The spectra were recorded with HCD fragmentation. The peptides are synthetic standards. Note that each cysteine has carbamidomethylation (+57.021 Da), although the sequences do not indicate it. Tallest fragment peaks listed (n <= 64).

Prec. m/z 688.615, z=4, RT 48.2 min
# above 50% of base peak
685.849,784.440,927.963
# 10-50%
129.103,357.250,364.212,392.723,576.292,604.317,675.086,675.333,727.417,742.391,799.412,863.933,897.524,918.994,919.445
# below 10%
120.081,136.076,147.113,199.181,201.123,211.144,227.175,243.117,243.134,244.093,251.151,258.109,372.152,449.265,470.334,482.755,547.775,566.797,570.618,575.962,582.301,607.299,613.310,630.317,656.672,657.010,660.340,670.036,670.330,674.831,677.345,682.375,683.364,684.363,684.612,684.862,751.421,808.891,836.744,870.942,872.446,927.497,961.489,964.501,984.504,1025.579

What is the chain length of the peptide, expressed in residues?
It contains 23 residues.

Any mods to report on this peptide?
No modifications to list.

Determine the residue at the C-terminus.
Lysine, i.e. K.

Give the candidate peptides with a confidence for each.
- HLLGDRICELYLNEQIGPCLPLK (confidence 99%)

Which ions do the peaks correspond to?
784.440 [y7] | 685.849 [b11^2+] | 927.963 [b15^2+] | 742.391 [b12^2+] | 799.412 [b13^2+] | 727.417 [y6] | 863.933 [b14^2+] | 897.524 [y8] | 604.317 [b10^2+] | 576.292 [b14^3+] | 392.723 [y7^2+] | 357.250 [y3] | 919.445 [b15-NH3^2+] | 364.212 [y6^2+] | 129.103 [y1-H2O] | 449.265 [y8^2+] | 684.862 [prec-NH3^4+ M+2] | 244.093 [int NE] | 684.612 [prec-NH3^4+ M+1] | 136.076 [imm. Y] | 684.363 [prec-NH3^4+] | 984.504 [b16^2+] | 682.375 [y12-H2O^2+] | 251.151 [b2] | 258.109 [int EQ] | 657.010 [b16^3+ M+1] | 1025.579 [y9] | 199.181 [int LL-CO] | 656.672 [b16^3+] | 372.152 [int NEQ] | 211.144 [int LP] | 147.113 [y1] | 227.175 [int LL] | 547.775 [b9^2+] | 470.334 [y4] | 243.134 [int EL]

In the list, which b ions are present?
b2, b9, b10, b11, b12, b13, b14, b15 and b16.

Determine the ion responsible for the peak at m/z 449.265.
The peak at m/z 449.265 is assigned to y8^2+, which represents the last 8 residues (IGPCLPLK), charge 2+.